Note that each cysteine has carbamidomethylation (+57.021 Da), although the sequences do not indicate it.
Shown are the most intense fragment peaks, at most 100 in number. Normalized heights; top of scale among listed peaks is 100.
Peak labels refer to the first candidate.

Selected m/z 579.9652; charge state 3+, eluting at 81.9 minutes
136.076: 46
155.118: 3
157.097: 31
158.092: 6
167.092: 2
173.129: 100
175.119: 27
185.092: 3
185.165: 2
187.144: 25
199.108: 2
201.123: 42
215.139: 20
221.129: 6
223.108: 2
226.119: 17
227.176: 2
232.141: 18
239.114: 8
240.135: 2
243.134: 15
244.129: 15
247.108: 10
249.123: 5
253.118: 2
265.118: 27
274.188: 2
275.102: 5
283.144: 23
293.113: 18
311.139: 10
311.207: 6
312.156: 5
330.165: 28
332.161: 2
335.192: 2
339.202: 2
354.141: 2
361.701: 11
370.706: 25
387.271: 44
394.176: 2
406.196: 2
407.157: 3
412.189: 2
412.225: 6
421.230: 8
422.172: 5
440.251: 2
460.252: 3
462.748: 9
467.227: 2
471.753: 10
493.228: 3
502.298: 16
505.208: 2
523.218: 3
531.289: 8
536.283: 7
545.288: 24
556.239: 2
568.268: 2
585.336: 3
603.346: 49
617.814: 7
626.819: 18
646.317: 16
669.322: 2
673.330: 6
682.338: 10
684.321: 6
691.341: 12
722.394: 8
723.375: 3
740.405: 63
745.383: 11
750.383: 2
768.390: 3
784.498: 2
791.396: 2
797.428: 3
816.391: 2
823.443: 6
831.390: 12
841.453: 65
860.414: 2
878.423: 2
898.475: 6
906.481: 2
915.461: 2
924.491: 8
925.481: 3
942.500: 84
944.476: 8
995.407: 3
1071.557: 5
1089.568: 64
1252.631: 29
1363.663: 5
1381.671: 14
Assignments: 136.076 -> Imm-Y; 157.097 -> b2; 158.092 -> y1-NH3; 173.129 -> SL-CO internal; 175.119 -> y1; 201.123 -> SL internal; 215.139 -> LE-CO internal; 221.129 -> FT-CO internal; 226.119 -> b3-H2O; 239.114 -> TH internal; 243.134 -> LE internal; 244.129 -> b3; 249.123 -> FT internal; 265.118 -> EY-CO internal; 274.188 -> y2; 275.102 -> EY-H2O internal; 283.144 -> YF-CO internal; 293.113 -> EY internal; 311.139 -> YF internal; 312.156 -> SLE-H2O internal; 330.165 -> SLE internal; 339.202 -> b4-H2O; 354.141 -> HTD internal; 361.701 -> y6-H2O++; 370.706 -> y6++; 387.271 -> y3; 394.176 -> YFT-H2O internal; 406.196 -> LEY internal; 412.189 -> YFT internal; 412.225 -> y7-H2O++; 421.230 -> y7++; 462.748 -> y8-H2O++; 467.227 -> HTDL internal; 471.753 -> y8++; 493.228 -> SLEY internal; 502.298 -> y4; 536.283 -> y9-H2O++; 545.288 -> y9++; 585.336 -> y5-H2O; 603.346 -> y5; 617.814 -> y10-H2O++; 626.819 -> y10++; 682.338 -> y11-H2O++; 691.341 -> y11++; 722.394 -> y6-H2O; 723.375 -> y6-NH3; 740.405 -> y6; 791.396 -> y13++; 823.443 -> y7-H2O; 841.453 -> y7; 924.491 -> y8-H2O; 925.481 -> y8-NH3; 942.500 -> y8; 1071.557 -> y9-H2O; 1089.568 -> y9; 1252.631 -> y10; 1363.663 -> y11-H2O; 1381.671 -> y11
Assignment: GVSLEYFTTHTDLVR (confident)
Modified residues: none; Precursor mass error: +0.2 ppm; Bond coverage: 13 of 14; Protein: dihydropyrimidine dehydrogenase (NADP(+)) (KK1_037821, A0A151REK5); Protein's organism: Cajanus cajan
Another precursor seems to contribute: EKGGYEITIVDALDGR (3+, m/z 579.30): 232.141 -> y2; 460.252 -> y4; 531.289 -> y5; 646.317 -> y6; 745.383 -> y7; 878.423 -> b8

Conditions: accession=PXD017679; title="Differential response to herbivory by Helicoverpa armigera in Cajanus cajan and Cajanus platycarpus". The sample was sourced from Cajanus cajan. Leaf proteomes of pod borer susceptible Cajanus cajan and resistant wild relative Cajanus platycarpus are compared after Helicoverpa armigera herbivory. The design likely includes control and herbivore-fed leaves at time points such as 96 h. The sample: material: leaf. Digestion was done with trypsin. For these measurements the instrument was Q Exactive HF.